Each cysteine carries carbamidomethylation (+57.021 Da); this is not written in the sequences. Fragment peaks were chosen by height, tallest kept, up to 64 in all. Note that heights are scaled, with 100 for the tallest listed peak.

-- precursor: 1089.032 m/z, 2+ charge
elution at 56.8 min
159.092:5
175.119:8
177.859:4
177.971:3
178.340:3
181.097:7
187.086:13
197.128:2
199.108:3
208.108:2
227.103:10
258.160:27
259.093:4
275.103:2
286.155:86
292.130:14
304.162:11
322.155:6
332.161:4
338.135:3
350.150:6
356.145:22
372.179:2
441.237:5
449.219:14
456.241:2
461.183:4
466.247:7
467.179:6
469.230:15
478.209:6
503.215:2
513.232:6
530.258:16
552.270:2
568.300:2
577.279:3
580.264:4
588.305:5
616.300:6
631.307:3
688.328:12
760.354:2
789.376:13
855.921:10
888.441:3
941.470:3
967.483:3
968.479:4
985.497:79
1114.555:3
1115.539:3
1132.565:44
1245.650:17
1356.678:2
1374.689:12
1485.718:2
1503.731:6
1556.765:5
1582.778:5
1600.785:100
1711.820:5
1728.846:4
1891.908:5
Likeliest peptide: VWYQPEEIFPVTGTPEER
Posterior probability: 0.99
Elemental formula: C101H145N23O31 | Calculated monoisotopic mass: 2176.0477 Da | Observed mass: 2176.049 Da | Order not fixed by the main ion series: V1-W2, P15-E16
Ion assignments:
W immonium: 159.092
y1: 175.119
int(TP-H2O): 181.097
int(PV): 197.128
int(TP): 199.108
int(PE): 227.103
a2: 258.160
int(EE): 259.093
b2: 286.155
int(YQ): 292.130
y2: 304.162
int(WY-CO): 322.155
int(PEE-H2O): 338.135
int(WY): 350.150
int(PEE): 356.145
int(EEI): 372.179
b3: 449.219
int(PEEI): 469.230
int(WYQ): 478.209
y4-NH3: 513.232
y4: 530.258
b4: 577.279
int(PEEIF): 616.300
y5: 631.307
y6: 688.328
y7: 789.376
y15-H2O²⁺: 855.921
y8: 888.441
y9-H2O: 967.483
y9-NH3: 968.479
y9: 985.497
y10-H2O: 1114.555
y10-NH3: 1115.539
y10: 1132.565
y11: 1245.650
y12-H2O: 1356.678
y12: 1374.689
y13-H2O: 1485.718
y13: 1503.731
y14-H2O: 1582.778
y14: 1600.785
y15-NH3: 1711.820
y15: 1728.846
y16: 1891.908

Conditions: Sample source (organism): Arabidopsis thaliana. Sample conditions: material: whole seedlings; time: 11 days old. Digest: trypsin. Instrument = Orbitrap Fusion Lumos; fragmentation = HCD.